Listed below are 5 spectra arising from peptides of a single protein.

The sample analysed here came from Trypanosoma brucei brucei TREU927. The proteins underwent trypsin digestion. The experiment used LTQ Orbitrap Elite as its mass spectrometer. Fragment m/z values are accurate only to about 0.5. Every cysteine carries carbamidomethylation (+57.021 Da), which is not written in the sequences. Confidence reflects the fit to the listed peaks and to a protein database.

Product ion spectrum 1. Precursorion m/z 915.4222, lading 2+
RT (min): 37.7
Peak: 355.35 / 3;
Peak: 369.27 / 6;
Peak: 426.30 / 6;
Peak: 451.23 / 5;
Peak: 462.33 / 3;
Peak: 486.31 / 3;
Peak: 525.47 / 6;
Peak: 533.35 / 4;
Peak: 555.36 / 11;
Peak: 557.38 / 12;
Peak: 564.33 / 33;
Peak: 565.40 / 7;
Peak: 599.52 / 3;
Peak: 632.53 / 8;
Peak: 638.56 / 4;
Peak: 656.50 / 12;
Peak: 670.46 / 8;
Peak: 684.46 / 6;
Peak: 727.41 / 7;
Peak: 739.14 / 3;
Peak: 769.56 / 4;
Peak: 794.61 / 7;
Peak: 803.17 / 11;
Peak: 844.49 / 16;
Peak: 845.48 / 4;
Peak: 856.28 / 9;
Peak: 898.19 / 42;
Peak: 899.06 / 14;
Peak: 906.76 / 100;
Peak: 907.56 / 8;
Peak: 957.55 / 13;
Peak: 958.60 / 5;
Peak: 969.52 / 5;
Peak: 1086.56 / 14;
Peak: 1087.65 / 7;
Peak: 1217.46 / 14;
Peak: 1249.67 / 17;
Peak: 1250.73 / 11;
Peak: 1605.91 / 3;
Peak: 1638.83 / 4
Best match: QPQNLYELCEWGHR - very strong
Annotation:
Peak: 355.35 / 3 <?>;
Peak: 369.27 / 6 <y3>;
Peak: 426.30 / 6 <?>;
Peak: 451.23 / 5 <b4-NH3>;
Peak: 462.33 / 3 <?>;
Peak: 486.31 / 3 <?>;
Peak: 525.47 / 6 <?>;
Peak: 533.35 / 4 <?>;
Peak: 555.36 / 11 <y4>;
Peak: 557.38 / 12 <?>;
Peak: 564.33 / 33 <b5-NH3>;
Peak: 565.40 / 7 <b5-NH3 iso1>;
Peak: 599.52 / 3 <?>;
Peak: 632.53 / 8 <?>;
Peak: 638.56 / 4 <?>;
Peak: 656.50 / 12 <?>;
Peak: 670.46 / 8 <?>;
Peak: 684.46 / 6 <y5>;
Peak: 727.41 / 7 <b6-NH3>;
Peak: 739.14 / 3 <y11²⁺>;
Peak: 769.56 / 4 <?>;
Peak: 794.61 / 7 <?>;
Peak: 803.17 / 11 <y12²⁺>;
Peak: 844.49 / 16 <y6>;
Peak: 845.48 / 4 <?>;
Peak: 856.28 / 9 <?>;
Peak: 898.19 / 42 <?>;
Peak: 899.06 / 14 <?>;
Peak: 906.76 / 100 <precursor-H2O²⁺>;
Peak: 907.56 / 8 <?>;
Peak: 957.55 / 13 <y7>;
Peak: 958.60 / 5 <?>;
Peak: 969.52 / 5 <b8-NH3>;
Peak: 1086.56 / 14 <y8>;
Peak: 1087.65 / 7 <y8 iso1>;
Peak: 1217.46 / 14 <?>;
Peak: 1249.67 / 17 <y9>;
Peak: 1250.73 / 11 <y9 iso1>;
Peak: 1605.91 / 3 <?>;
Peak: 1638.83 / 4 <b13-NH3>

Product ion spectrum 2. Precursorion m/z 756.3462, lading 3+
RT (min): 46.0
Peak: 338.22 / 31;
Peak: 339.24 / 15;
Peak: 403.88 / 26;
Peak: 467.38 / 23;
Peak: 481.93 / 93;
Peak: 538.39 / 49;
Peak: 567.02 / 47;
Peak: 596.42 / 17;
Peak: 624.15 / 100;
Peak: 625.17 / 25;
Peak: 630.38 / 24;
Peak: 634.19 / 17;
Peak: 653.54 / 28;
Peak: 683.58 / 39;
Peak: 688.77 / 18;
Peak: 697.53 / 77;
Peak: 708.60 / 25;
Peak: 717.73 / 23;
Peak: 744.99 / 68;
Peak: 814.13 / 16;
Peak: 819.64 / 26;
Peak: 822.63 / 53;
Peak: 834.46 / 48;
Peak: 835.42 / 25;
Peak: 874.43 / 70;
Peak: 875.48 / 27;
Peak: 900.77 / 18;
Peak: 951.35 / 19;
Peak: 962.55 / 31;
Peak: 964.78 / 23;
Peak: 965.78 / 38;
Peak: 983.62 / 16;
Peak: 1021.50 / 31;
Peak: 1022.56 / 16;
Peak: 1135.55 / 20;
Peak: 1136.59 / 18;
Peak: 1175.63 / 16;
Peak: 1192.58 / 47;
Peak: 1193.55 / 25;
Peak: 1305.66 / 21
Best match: DSHFHPIQIGNFDEYEYR - very strong
Annotation:
Peak: 338.22 / 31 <y2>;
Peak: 339.24 / 15 <?>;
Peak: 403.88 / 26 <?>;
Peak: 467.38 / 23 <y3>;
Peak: 481.93 / 93 <b8²⁺>;
Peak: 538.39 / 49 <b9²⁺>;
Peak: 567.02 / 47 <b10²⁺>;
Peak: 596.42 / 17 <?>;
Peak: 624.15 / 100 <b11²⁺>;
Peak: 625.17 / 25 <?>;
Peak: 630.38 / 24 <y4>;
Peak: 634.19 / 17 <?>;
Peak: 653.54 / 28 <y10²⁺>;
Peak: 683.58 / 39 <?>;
Peak: 688.77 / 18 <?>;
Peak: 697.53 / 77 <b12²⁺>;
Peak: 708.60 / 25 <y11-H2O²⁺>;
Peak: 717.73 / 23 <y11²⁺>;
Peak: 744.99 / 68 <?>;
Peak: 814.13 / 16 <?>;
Peak: 819.64 / 26 <b14²⁺>;
Peak: 822.63 / 53 <y13²⁺>;
Peak: 834.46 / 48 <b7>;
Peak: 835.42 / 25 <b7 iso1>;
Peak: 874.43 / 70 <y6>;
Peak: 875.48 / 27 <y6 iso1>;
Peak: 900.77 / 18 <?>;
Peak: 951.35 / 19 <?>;
Peak: 962.55 / 31 <b8>;
Peak: 964.78 / 23 <y15²⁺>;
Peak: 965.78 / 38 <b16²⁺>;
Peak: 983.62 / 16 <?>;
Peak: 1021.50 / 31 <y7>;
Peak: 1022.56 / 16 <y7 iso1>;
Peak: 1135.55 / 20 <y8>;
Peak: 1136.59 / 18 <y8 iso1>;
Peak: 1175.63 / 16 <?>;
Peak: 1192.58 / 47 <y9>;
Peak: 1193.55 / 25 <y9 iso1>;
Peak: 1305.66 / 21 <y10>

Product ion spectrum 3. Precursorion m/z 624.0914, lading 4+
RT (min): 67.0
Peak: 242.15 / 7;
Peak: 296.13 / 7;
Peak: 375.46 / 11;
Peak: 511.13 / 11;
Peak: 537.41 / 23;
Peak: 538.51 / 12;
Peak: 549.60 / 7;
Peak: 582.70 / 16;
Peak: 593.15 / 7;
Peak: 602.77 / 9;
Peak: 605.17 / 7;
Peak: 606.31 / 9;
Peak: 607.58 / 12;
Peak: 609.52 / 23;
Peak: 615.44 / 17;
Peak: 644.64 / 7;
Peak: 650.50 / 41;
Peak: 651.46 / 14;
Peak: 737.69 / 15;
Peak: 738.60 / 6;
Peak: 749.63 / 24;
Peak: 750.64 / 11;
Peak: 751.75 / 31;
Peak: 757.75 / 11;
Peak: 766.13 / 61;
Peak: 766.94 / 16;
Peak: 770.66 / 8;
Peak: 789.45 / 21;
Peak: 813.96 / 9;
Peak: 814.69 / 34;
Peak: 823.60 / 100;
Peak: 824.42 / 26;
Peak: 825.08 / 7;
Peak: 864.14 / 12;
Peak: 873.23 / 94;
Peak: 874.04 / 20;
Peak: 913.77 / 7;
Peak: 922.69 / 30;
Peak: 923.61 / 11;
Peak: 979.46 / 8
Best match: KLPVVIVVDGWNLFSHETHFR - very strong
Annotation:
Peak: 242.15 / 7 <b2>;
Peak: 296.13 / 7 <?>;
Peak: 375.46 / 11 <b7²⁺>;
Peak: 511.13 / 11 <b10²⁺ or y12³⁺>;
Peak: 537.41 / 23 <b5>;
Peak: 538.51 / 12 <?>;
Peak: 549.60 / 7 <y13³⁺>;
Peak: 582.70 / 16 <y14³⁺>;
Peak: 593.15 / 7 <?>;
Peak: 602.77 / 9 <b16³⁺>;
Peak: 605.17 / 7 <?>;
Peak: 606.31 / 9 <?>;
Peak: 607.58 / 12 <?>;
Peak: 609.52 / 23 <?>;
Peak: 615.44 / 17 <y15³⁺>;
Peak: 644.64 / 7 <y10²⁺>;
Peak: 650.50 / 41 <b6>;
Peak: 651.46 / 14 <b6 iso1>;
Peak: 737.69 / 15 <y11²⁺>;
Peak: 738.60 / 6 <?>;
Peak: 749.63 / 24 <b7>;
Peak: 750.64 / 11 <b7 iso1>;
Peak: 751.75 / 31 <y19³⁺>;
Peak: 757.75 / 11 <?>;
Peak: 766.13 / 61 <y12²⁺>;
Peak: 766.94 / 16 <?>;
Peak: 770.66 / 8 <?>;
Peak: 789.45 / 21 <y20³⁺>;
Peak: 813.96 / 9 <?>;
Peak: 814.69 / 34 <?>;
Peak: 823.60 / 100 <y13²⁺>;
Peak: 824.42 / 26 <?>;
Peak: 825.08 / 7 <?>;
Peak: 864.14 / 12 <y14-H2O²⁺>;
Peak: 873.23 / 94 <y14²⁺>;
Peak: 874.04 / 20 <?>;
Peak: 913.77 / 7 <?>;
Peak: 922.69 / 30 <y15²⁺>;
Peak: 923.61 / 11 <?>;
Peak: 979.46 / 8 <y16²⁺>

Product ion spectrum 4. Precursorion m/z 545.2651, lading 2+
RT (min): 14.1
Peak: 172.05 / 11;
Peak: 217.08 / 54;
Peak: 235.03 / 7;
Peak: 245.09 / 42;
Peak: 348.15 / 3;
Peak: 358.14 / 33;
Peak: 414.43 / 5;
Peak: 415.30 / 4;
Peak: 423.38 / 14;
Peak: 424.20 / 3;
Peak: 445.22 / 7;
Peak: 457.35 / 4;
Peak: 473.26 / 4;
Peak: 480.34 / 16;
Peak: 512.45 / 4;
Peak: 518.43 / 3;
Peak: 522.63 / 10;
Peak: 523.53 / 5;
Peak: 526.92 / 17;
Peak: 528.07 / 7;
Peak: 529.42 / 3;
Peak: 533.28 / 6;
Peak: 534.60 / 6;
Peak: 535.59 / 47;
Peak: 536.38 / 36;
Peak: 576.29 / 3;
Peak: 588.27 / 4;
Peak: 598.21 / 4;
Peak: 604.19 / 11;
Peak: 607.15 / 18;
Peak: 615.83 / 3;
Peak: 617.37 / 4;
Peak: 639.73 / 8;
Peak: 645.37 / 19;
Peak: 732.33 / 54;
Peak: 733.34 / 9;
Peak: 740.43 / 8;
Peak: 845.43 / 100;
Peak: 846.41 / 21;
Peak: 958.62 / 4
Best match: MILSGDDPNK - very strong
Annotation:
Peak: 172.05 / 11 <?>;
Peak: 217.08 / 54 <a2>;
Peak: 235.03 / 7 <?>;
Peak: 245.09 / 42 <b2>;
Peak: 348.15 / 3 <?>;
Peak: 358.14 / 33 <y3 or b3>;
Peak: 414.43 / 5 <?>;
Peak: 415.30 / 4 <?>;
Peak: 423.38 / 14 <y8²⁺>;
Peak: 424.20 / 3 <?>;
Peak: 445.22 / 7 <b4>;
Peak: 457.35 / 4 <?>;
Peak: 473.26 / 4 <y4>;
Peak: 480.34 / 16 <?>;
Peak: 512.45 / 4 <?>;
Peak: 518.43 / 3 <?>;
Peak: 522.63 / 10 <?>;
Peak: 523.53 / 5 <?>;
Peak: 526.92 / 17 <?>;
Peak: 528.07 / 7 <?>;
Peak: 529.42 / 3 <?>;
Peak: 533.28 / 6 <?>;
Peak: 534.60 / 6 <?>;
Peak: 535.59 / 47 <?>;
Peak: 536.38 / 36 <?>;
Peak: 576.29 / 3 <?>;
Peak: 588.27 / 4 <y5>;
Peak: 598.21 / 4 <?>;
Peak: 604.19 / 11 <?>;
Peak: 607.15 / 18 <?>;
Peak: 615.83 / 3 <?>;
Peak: 617.37 / 4 <b6>;
Peak: 639.73 / 8 <?>;
Peak: 645.37 / 19 <y6>;
Peak: 732.33 / 54 <y7>;
Peak: 733.34 / 9 <y7 iso1>;
Peak: 740.43 / 8 <?>;
Peak: 845.43 / 100 <y8>;
Peak: 846.41 / 21 <y8 iso1>;
Peak: 958.62 / 4 <y9>

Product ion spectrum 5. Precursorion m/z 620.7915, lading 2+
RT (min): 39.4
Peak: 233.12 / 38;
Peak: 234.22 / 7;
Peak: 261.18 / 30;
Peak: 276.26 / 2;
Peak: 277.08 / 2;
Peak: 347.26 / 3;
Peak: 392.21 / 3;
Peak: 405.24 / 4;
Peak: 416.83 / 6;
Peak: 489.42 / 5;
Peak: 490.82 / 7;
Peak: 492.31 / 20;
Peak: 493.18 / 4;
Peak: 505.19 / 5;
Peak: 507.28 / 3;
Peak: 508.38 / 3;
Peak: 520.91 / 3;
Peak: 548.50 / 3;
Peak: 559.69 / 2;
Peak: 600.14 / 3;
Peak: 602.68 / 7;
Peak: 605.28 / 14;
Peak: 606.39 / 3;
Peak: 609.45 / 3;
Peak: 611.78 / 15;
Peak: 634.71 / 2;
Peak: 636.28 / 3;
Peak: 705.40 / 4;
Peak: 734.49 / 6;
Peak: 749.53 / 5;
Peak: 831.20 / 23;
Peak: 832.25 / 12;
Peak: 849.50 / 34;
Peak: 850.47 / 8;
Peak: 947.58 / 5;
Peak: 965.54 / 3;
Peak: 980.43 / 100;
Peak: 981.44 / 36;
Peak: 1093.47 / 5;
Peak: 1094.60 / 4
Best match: FLMDELSEEK - very strong
Annotation:
Peak: 233.12 / 38 <a2>;
Peak: 234.22 / 7 <?>;
Peak: 261.18 / 30 <b2>;
Peak: 276.26 / 2 <y2>;
Peak: 277.08 / 2 <?>;
Peak: 347.26 / 3 <?>;
Peak: 392.21 / 3 <b3>;
Peak: 405.24 / 4 <y3>;
Peak: 416.83 / 6 <?>;
Peak: 489.42 / 5 <b4-H2O>;
Peak: 490.82 / 7 <y8²⁺>;
Peak: 492.31 / 20 <y4>;
Peak: 493.18 / 4 <y4 iso1>;
Peak: 505.19 / 5 <?>;
Peak: 507.28 / 3 <b4>;
Peak: 508.38 / 3 <?>;
Peak: 520.91 / 3 <?>;
Peak: 548.50 / 3 <?>;
Peak: 559.69 / 2 <?>;
Peak: 600.14 / 3 <?>;
Peak: 602.68 / 7 <?>;
Peak: 605.28 / 14 <y5>;
Peak: 606.39 / 3 <y5 iso1>;
Peak: 609.45 / 3 <?>;
Peak: 611.78 / 15 <precursor-H2O²⁺>;
Peak: 634.71 / 2 <?>;
Peak: 636.28 / 3 <b5>;
Peak: 705.40 / 4 <?>;
Peak: 734.49 / 6 <y6>;
Peak: 749.53 / 5 <b6>;
Peak: 831.20 / 23 <?>;
Peak: 832.25 / 12 <?>;
Peak: 849.50 / 34 <y7>;
Peak: 850.47 / 8 <y7 iso1>;
Peak: 947.58 / 5 <b8-H2O>;
Peak: 965.54 / 3 <b8>;
Peak: 980.43 / 100 <y8>;
Peak: 981.44 / 36 <y8 iso1>;
Peak: 1093.47 / 5 <y9>;
Peak: 1094.60 / 4 <?>

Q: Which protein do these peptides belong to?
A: Small ribosomal subunit protein mS29 (Tb06.3A7.780, Q585C2).

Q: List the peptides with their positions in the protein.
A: QPQNLYELCEWGHR (239-252), FLMDELSEEK (268-277), KLPVVIVVDGWNLFSHETHFR (278-298), MILSGDDPNK (342-351), DSHFHPIQIGNFDEYEYR (393-410).

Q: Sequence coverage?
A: A total of 73 of 498 residues (15%).